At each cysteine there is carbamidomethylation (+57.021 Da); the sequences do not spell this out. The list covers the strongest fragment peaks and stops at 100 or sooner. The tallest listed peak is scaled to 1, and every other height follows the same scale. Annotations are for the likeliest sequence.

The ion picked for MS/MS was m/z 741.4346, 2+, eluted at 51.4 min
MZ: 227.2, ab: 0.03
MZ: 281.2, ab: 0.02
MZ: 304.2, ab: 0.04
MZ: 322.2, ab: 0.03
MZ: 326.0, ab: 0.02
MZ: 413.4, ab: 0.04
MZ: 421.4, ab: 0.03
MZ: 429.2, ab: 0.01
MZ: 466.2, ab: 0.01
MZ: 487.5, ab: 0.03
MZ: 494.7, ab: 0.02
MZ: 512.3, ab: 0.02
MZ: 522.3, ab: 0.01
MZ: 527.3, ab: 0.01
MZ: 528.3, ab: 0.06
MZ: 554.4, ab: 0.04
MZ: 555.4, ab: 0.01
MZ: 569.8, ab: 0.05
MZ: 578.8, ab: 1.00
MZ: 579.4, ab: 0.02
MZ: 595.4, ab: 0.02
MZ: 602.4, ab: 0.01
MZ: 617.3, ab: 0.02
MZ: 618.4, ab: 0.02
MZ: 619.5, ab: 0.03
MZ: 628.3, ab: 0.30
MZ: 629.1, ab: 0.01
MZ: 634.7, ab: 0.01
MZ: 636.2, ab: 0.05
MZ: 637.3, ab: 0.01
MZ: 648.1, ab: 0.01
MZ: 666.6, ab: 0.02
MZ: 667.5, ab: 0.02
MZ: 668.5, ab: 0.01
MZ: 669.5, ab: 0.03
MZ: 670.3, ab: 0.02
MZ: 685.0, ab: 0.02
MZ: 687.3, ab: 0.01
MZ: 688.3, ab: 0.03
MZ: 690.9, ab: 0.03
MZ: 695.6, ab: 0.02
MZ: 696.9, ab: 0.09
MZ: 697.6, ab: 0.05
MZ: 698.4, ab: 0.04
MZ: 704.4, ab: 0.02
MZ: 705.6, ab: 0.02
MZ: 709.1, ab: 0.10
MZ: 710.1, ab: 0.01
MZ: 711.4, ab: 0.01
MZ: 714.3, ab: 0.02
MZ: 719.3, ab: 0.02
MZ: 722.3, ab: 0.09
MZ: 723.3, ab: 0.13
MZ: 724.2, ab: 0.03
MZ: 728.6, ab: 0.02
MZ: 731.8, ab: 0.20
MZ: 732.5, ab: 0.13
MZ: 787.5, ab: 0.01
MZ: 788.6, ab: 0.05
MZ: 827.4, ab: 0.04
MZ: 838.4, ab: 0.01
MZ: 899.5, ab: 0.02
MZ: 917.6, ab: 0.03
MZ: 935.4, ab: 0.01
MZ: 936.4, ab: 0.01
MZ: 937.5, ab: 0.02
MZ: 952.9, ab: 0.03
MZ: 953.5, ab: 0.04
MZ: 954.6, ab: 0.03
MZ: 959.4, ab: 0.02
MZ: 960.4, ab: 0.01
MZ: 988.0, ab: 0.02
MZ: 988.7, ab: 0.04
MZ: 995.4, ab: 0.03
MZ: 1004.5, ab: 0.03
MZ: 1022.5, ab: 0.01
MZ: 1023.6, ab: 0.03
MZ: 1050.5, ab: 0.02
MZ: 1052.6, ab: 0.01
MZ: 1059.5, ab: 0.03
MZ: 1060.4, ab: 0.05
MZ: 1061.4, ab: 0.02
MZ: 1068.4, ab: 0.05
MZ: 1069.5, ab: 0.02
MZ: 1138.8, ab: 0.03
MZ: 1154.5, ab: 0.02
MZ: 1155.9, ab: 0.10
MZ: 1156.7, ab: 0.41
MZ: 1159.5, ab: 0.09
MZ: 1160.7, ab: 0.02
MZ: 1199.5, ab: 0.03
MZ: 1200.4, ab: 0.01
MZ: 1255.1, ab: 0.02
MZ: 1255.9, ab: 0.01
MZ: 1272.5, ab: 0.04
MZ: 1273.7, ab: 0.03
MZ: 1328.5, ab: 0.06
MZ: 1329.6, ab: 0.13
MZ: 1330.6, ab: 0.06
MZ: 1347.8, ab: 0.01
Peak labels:
- 487.5: y4
- 788.6: y7 +GED
- 917.6: y8 +E
- 988.7: y9 +A
- 1059.5: y10 +A
- 1156.7: y11 +P
- 578.8: y11 2+
- 628.3: y12 2+ +V
- 685.0: y13 2+ +L
- 227.2: b2 +LL
- 995.4: b10
- 1329.6: b13 +SLK(+6.02)
- 1138.8: y11-H2O
- 732.5: precursor-H2O 2+
- 1330.6: b13 M+1
Peptide call: LLVPAAEGEDSLK(+6.02)K(+6.02)
ID confidence: 99%
Elemental formula: C53[13C]12H112N16O22; Calculated mass: 1480.8540 Da; Mass error: +0.5 ppm; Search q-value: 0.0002

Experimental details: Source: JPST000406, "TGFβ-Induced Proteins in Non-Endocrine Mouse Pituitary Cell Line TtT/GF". Sampled organism(s): Mus musculus. Experimental condition: strain: TtT/GF; material: cultured cells; silac mix: vehicle (light) and TGFβ (heavy); fraction: fraction 5. Digestion: trypsin. For these measurements the instrument was LTQ Orbitrap. Low-resolution MS/MS; allow 0.5 m/z on fragment masses.